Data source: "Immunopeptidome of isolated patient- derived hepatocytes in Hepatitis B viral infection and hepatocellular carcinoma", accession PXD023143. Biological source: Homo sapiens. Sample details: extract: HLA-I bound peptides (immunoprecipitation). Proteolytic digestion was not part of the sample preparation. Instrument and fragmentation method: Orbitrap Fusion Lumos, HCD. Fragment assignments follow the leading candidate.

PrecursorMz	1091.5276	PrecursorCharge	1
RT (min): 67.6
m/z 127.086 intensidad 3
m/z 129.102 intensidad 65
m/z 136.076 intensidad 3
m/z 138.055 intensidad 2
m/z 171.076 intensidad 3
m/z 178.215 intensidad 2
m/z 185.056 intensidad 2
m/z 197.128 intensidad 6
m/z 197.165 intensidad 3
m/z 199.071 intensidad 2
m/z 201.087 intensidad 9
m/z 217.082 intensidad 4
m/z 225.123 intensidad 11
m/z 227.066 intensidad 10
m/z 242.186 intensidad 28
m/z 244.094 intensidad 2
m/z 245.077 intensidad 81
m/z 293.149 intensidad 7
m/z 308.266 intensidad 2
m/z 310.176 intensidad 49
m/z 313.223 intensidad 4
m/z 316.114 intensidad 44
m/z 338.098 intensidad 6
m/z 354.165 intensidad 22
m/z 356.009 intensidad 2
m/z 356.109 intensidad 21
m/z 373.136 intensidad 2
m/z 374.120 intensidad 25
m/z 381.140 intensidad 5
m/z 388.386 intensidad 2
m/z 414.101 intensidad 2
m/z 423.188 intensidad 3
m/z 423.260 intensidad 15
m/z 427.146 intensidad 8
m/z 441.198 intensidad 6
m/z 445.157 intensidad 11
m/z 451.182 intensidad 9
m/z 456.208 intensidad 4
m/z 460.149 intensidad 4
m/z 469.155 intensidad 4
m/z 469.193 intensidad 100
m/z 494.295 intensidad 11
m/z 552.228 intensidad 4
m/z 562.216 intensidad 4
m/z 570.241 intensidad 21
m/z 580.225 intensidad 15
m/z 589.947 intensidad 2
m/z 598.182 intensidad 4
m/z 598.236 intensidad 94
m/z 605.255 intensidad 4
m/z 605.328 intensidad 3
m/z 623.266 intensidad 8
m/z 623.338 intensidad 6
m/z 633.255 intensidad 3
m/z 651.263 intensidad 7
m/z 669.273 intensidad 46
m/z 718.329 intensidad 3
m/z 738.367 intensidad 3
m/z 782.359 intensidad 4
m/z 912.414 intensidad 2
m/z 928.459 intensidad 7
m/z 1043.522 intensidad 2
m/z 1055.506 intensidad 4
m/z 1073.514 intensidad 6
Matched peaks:
310.176: y2
423.260: y3
494.295: y4
623.338: y5
738.367: y6
225.123: b2
354.165: b3
469.193: b4
598.236: b5
669.273: b6
782.359: b7
605.328: y5-H2O
451.182: b4-H2O
580.225: b5-H2O
651.263: b6-H2O
197.128: a2
441.198: a4
570.241: a5
1073.514: p-H2O
201.087: int. EA
217.082: int. ED-CO
227.066: int. ED-H2O
242.186: int. LK
245.077: int. ED
313.223: int. ALK
316.114: int. DEA
356.109: int. EDE-H2O
374.120: int. EDE
445.157: int. EDEA
136.076: imm Y
Peptide candidates: {"[Gln->pyro-Glu]-QLEDEALKY": "99%"}
Precursor error: +1.9 ppm
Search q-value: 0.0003
Order taken from the database: Q1-L2, K8-Y9